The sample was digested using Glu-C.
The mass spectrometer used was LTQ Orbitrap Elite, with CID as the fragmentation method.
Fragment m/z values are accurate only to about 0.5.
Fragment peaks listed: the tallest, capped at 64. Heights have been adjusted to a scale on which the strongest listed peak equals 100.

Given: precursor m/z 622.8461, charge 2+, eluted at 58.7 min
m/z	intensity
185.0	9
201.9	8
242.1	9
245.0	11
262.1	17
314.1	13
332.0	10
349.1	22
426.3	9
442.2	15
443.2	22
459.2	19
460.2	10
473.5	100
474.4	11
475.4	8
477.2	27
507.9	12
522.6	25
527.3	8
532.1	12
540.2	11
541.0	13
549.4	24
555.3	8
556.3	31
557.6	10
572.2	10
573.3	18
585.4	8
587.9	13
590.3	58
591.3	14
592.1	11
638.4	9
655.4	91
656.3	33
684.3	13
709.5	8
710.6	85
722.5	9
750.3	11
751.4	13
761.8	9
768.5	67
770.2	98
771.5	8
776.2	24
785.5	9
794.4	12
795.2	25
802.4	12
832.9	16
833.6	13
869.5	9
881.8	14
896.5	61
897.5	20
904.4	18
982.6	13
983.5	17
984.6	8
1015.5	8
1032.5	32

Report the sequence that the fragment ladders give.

Precursor: m/z 622.8461; charge: 2+; neutral mass: 1243.678 Da.

y ions in order from the C-terminus, measured from water plus a proton (19.018):
y2 262.1: +243.1 = a gap (could be D + K/Q, or E + N, or G + W, or R + S, in either order)
y3 349.1: +87.0 = S
y4 477.2: +128.1 = K/Q
y5 590.3: +113.1 = L/I
y? 904.4: +314.1 = a gap (could be K/Q + W, in either order)
y? 1032.5: +128.1 = K/Q
What is left from the last y ion to MH+: 212.2 = a gap (could be D + P, or L/I + V, in either order)

b series | from N-terminus | start H+ (1.007):
b? 442.2: +441.2 = a gap that this step does not resolve
b? 556.3: +114.1 = N
b? 655.4: +99.1 = V
b? 768.5: +113.1 = L/I
b? 896.5: +128.0 = K/Q
b? 983.5: +87.0 = S
From: last b ion; to: whole peptide (MH+ - H2O); difference: 243.2 = a gap (could be D + K/Q, or E + N, or G + W, or R + S, in either order)

From b 442.2, y 904.4 and the neutral mass: 100.9 = T

Partial sequence: [212.2](K/Q)TNVL(K/Q)S[243.1]. I and L are not distinguished.

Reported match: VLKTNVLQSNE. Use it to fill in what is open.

212.2 = VL (calculated 212.152)
243.1 = NE (calculated 243.086)
Peptide mass: 1243.677 Da (calculated).

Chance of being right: 0.99
Assigned peaks: 245.0 (y2-NH3), 262.1 (y2), 349.1 (y3), 442.2 (b4), 459.2 (y4-H2O), 477.2 (y4), 556.3 (b5), 572.2 (y5-H2O), 573.3 (y10++ or y5-NH3), 590.3 (y5), 591.3 (y5 13C), 638.4 (b6-NH3), 655.4 (b6), 656.3 (b6 13C), 751.4 (b7-NH3), 768.5 (b7), 896.5 (b8), 897.5 (b8 13C), 904.4 (y8), 983.5 (b9), 984.6 (b9 13C), 1015.5 (y9-NH3), 1032.5 (y9)